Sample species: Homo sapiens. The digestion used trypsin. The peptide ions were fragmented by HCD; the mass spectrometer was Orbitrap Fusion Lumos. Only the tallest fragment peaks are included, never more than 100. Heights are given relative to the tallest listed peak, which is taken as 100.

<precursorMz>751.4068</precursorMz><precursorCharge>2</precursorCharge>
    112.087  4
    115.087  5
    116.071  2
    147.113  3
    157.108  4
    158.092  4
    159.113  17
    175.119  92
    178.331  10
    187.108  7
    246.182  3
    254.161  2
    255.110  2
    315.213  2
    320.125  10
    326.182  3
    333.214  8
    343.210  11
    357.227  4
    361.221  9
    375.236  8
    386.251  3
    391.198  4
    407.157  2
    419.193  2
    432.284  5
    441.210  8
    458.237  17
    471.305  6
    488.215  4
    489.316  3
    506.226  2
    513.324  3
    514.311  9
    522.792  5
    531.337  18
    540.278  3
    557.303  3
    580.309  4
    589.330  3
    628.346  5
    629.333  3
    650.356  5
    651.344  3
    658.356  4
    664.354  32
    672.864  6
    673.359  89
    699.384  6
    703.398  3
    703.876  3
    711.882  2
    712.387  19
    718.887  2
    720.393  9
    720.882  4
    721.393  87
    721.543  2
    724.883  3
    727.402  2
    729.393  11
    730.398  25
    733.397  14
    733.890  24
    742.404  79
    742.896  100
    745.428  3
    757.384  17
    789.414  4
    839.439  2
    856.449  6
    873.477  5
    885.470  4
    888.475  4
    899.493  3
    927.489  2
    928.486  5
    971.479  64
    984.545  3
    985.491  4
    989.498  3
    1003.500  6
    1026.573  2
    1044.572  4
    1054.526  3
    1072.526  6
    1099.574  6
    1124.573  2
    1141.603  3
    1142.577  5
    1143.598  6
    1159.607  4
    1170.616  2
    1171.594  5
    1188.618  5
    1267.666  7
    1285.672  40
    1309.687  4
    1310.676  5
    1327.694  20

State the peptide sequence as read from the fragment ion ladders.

Neutral precursor mass: 1500.799 Da, from m/z 751.4068 at charge 2+.

y-ion series, C-terminus onward, starting at 19.018 (water plus a proton):
y1 175.119: +156.101 = R
y 531.337: +356.218 = a gap (residues unknown)
y 745.428: +214.091 = maybe D + V; order not shown
y 1044.572: +299.144 = maybe L/I + W; order not shown
y 1159.607: +115.035 = D
Last y ion to MH+: 342.20 = maybe R + W; order not shown

From a start of one proton (1.007), the b ions read from the N-terminal end:
b2 187.108: +186.101 = maybe S + V; order not shown
b3 343.210: +156.102 = R
b4 458.237: +115.027 = D
b5 557.303: +99.066 = V
b6 628.346: +71.043 = A
b7 757.384: +129.038 = E
b8 856.449: +99.065 = V
b9 971.479: +115.030 = D
b10 1072.526: +101.047 = T
b11 1171.594: +99.068 = V
b12 1327.694: +156.100 = R
MH+ minus water minus the last b ion: 156.10 = R

The steps fix [186.101]RDVAEVDTVRR, where a mass stands for residues that they leave open.

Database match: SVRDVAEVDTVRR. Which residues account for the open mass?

- SV: calculated 186.100, observed 186.101
Peptide mass: 1500.801 Da (calculated).

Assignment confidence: high
Marked peaks:
mz,ion
742.896,precursor-NH3++
175.119,y1
742.404,precursor-H2O++
971.479,b9
664.354,b12++
1327.694,b12
531.337,y4
757.384,b7
159.113,a2
458.237,b4
343.210,b3
729.393,a7
514.311,y4-NH3
441.210,b4-NH3
187.108,b2
856.449,b8
1072.526,b10
699.384,y12-NH3++
1143.598,a11
1171.594,b11
1142.577,y10-NH3
1310.676,b12-NH3
928.486,y8-NH3
522.792,y9++
628.346,b6
1044.572,y9
158.092,y1-NH3
112.087,immonium R-NH3
357.227,int(TVR)
658.356,y11++
1159.607,y10
1309.687,b12-H2O
157.108,y1-H2O
580.309,y10++
540.278,b5-NH3
557.303,b5
1141.603,y10-H2O
629.333,y5-NH3
513.324,y4-H2O
326.182,b3-NH3
1054.526,b10-H2O
745.428,y6
1026.573,y9-H2O
927.489,y8-H2O
315.213,a3
839.439,b8-NH3